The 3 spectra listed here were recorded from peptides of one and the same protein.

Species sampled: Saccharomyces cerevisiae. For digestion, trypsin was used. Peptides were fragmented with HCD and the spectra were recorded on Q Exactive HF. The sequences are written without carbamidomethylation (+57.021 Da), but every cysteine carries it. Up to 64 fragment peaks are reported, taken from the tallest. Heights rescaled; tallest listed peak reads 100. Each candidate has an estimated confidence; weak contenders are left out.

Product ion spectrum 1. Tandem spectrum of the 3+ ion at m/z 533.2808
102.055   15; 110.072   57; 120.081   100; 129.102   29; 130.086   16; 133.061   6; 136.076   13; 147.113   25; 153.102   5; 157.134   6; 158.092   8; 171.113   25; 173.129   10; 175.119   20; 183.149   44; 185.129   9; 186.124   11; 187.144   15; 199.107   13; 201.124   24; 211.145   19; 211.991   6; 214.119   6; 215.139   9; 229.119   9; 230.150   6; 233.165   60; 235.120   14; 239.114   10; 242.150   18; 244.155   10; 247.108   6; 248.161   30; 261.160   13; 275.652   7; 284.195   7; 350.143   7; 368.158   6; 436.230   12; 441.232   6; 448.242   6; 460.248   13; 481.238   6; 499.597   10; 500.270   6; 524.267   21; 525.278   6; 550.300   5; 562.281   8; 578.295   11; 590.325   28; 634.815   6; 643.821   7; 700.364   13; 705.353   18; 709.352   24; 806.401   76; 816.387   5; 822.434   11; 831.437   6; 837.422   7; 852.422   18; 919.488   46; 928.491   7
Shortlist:
- TPIETHPLFNAETK - high
Fragment assignments:
* 102.055 = imm. E
* 110.072 = imm. H
* 120.081 = imm. F
* 129.102 = y1-H2O
* 130.086 = y1-NH3
* 147.113 = y1
* 171.113 = a2
* 183.149 = int PI-CO
* 199.107 = b2
* 211.145 = int PI
* 230.150 = y2-H2O
* 233.165 = int LF-CO
* 235.120 = int HP
* 239.114 = int TH
* 248.161 = y2
* 261.160 = int LF
* 284.195 = a3
* 350.143 = int ETH-H2O
* 368.158 = int ETH
* 441.232 = b4
* 448.242 = y4
* 460.248 = y8++
* 481.238 = int IETH
* 499.597 = y13+++
* 524.267 = b5-H2O
* 562.281 = y5
* 578.295 = int PIETH
* 634.815 = y11-H2O++
* 643.821 = y11++
* 700.364 = y12++
* 709.352 = y6
* 822.434 = y7
* 919.488 = y8

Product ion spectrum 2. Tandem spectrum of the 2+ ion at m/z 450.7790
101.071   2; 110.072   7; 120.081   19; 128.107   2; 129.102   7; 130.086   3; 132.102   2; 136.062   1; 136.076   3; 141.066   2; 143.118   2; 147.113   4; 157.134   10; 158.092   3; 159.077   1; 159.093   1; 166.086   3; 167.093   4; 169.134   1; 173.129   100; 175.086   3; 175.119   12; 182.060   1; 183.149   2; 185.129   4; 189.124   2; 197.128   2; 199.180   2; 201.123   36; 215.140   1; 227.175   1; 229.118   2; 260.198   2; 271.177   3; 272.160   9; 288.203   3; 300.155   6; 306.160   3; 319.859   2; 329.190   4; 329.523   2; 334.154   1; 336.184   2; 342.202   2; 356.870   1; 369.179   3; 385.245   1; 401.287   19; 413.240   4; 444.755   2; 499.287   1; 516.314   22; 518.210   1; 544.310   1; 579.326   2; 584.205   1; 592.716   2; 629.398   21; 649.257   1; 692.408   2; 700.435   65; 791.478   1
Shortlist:
- SLAIDLIR - high
Fragment assignments:
* 157.134 = int LA-CO
* 158.092 = y1-NH3
* 173.129 = a2
* 175.119 = y1
* 185.129 = int LA
* 199.180 = int LI-CO
* 201.123 = b2
* 227.175 = int LI
* 229.118 = int ID
* 271.177 = y2-NH3
* 272.160 = b3
* 288.203 = y2
* 300.155 = int AID
* 342.202 = int IDL
* 385.245 = b4
* 401.287 = y3
* 413.240 = int LAID
* 499.287 = y4-NH3
* 516.314 = y4
* 629.398 = y5
* 700.435 = y6

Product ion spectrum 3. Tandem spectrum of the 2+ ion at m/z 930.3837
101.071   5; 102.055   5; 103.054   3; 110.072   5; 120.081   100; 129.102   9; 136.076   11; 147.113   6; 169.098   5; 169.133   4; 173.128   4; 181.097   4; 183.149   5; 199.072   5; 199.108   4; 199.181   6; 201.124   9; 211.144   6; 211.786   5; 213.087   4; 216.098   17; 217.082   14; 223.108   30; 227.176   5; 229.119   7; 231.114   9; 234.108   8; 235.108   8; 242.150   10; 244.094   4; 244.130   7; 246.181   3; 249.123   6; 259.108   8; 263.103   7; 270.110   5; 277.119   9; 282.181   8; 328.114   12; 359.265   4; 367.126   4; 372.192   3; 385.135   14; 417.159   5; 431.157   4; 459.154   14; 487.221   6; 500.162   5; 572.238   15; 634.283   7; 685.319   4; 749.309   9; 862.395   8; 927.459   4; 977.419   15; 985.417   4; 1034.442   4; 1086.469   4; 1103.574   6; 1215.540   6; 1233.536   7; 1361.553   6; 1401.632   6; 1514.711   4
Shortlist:
- KDQDFDLDGPDDFEFG - high
Fragment assignments:
* 101.071 = imm. Q
* 102.055 = imm. E
* 120.081 = imm. F
* 223.108 = y2
* 244.130 = b2
* 270.110 = int DGP
* 328.114 = int PDD
* 372.192 = b3
* 385.135 = int DGPD
* 634.283 = b5
* 749.309 = b6
* 862.395 = b7
* 977.419 = b8
* 1034.442 = b9
* 1361.553 = b12

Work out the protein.
Eukaryotic translation initiation factor 3 subunit J (HCR1, Q05775).

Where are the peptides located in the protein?
TPIETHPLFNAETK (134-147), SLAIDLIR (175-182), KDQDFDLDGPDDFEFG (245-260).

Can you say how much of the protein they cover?
Coverage by residue: 38 of 265 (14%).